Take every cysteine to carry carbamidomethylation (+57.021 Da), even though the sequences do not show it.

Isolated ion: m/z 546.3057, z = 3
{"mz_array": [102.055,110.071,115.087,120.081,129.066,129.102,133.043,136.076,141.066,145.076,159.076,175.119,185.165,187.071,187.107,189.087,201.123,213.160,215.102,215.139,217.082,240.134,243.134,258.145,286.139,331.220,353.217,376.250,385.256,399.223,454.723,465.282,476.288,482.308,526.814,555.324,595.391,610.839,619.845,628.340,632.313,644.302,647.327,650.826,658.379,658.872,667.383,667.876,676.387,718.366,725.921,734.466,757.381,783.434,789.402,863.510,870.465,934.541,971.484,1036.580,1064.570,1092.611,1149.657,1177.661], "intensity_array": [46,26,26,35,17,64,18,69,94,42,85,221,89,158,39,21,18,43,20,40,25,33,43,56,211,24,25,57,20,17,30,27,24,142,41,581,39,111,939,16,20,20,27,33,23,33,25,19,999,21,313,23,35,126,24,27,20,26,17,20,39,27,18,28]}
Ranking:
1. ADVLEGTAERLPPIR (confidence 99%)
Mods: none; Formula: C71H121N21O23; Precursor mass error: +0.5 ppm; Matched intensity: 83%; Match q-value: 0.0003; From protein: Myosin light chain kinase 3 (MYLK3, Q32MK0); Location: 194-208; Organism: Homo sapiens; Precursor neutral mass: 1635.895 Da; Residues whose order the peaks leave open: A8-E9, P13-I14
Fragment matches: 676.387 is y12²⁺, 619.845 is y11²⁺, 555.324 is y10²⁺, 725.921 is y13²⁺, 175.119 is y1, 286.139 is b3, 187.071 is b2, 482.308 is y4, 783.434 is y14²⁺, 610.839 is y11-H2O²⁺, 185.165 is VL-CO internal, 159.076 is a2, 376.250 is y6²⁺, 258.145 is a3, 102.055 is imm. E, 243.134 is LE internal, 213.160 is VL internal, 526.814 is y9²⁺, 215.139 is LE-CO internal, 187.107 is DV-CO internal, 595.391 is y5, 863.510 is y7-NH3, 465.282 is y4-NH3, 1092.611 is y10-NH3, 934.541 is y8-NH3, 667.383 is y12-H2O²⁺, 476.288 is y8²⁺, 734.466 is y6-NH3, 385.256 is y3, 215.102 is DV internal, 667.876 is y12-NH3²⁺, 399.223 is b4

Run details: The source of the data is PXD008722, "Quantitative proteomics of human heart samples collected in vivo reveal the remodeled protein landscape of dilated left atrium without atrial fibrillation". The sample was obtained from Homo sapiens. Conditions of this sample: material: right atrium biopsy; clinical group: mitral valve regurgitation; fraction: 11. The proteins underwent trypsin digestion. Setup: Q Exactive, HCD.